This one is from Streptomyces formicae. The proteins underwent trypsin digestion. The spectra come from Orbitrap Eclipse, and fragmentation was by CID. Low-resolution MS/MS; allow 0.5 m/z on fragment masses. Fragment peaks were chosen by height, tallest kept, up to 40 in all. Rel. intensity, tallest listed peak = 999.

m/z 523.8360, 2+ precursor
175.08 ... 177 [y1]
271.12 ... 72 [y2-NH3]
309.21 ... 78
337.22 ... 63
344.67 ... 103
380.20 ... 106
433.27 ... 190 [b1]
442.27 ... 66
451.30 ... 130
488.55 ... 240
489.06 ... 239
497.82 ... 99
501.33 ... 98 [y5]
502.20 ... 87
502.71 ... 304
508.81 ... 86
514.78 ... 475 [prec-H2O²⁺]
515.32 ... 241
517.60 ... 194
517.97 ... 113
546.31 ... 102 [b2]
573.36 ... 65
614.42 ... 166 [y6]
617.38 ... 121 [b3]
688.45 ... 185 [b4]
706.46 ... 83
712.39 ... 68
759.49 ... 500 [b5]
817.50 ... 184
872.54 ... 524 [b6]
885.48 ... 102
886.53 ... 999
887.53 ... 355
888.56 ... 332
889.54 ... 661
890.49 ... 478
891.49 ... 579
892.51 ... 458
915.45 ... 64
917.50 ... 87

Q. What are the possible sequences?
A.
1. [TMTpro]-QLAAAIR: 0.95

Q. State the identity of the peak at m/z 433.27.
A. The ion at m/z 433.27 is b1, corresponding to the first residue (Q), charge 1+.

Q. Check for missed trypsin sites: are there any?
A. The peptide contains none.

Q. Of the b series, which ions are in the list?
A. b1, b2, b3, b4, b5 and b6.